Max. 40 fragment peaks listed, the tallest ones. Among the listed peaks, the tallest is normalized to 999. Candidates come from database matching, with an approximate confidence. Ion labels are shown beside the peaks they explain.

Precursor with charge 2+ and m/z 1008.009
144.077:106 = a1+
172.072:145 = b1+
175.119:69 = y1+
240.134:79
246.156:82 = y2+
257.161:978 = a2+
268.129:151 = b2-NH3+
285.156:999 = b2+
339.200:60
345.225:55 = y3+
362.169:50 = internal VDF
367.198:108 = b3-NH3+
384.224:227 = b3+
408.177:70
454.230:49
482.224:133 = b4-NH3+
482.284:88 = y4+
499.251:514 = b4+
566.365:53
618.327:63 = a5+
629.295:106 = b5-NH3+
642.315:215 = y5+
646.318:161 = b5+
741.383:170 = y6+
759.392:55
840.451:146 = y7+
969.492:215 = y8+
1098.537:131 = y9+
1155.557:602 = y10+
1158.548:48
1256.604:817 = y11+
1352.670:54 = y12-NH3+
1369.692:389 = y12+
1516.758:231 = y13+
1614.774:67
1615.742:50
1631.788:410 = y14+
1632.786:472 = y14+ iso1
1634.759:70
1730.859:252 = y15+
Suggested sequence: [Carbamidomethyl]-NLVDFLTGEEVVC[Carbamidomethyl]HVAR
Probability: 0.65
Observed mass: 2014.003 Da

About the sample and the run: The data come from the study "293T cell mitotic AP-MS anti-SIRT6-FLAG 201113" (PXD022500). The sample was taken from Homo sapiens. The sample: strain: HEK293T; material: cells; treatment: paclitaxel (mitotic arrest); time: mitosis; medium: DMEM with 10% fetal bovine serum; extract: anti-FLAG immunoprecipitation, in-gel digest. Proteins were digested with trypsin. The fragmentation method was HCD, and the measurements were made on Q Exactive HF.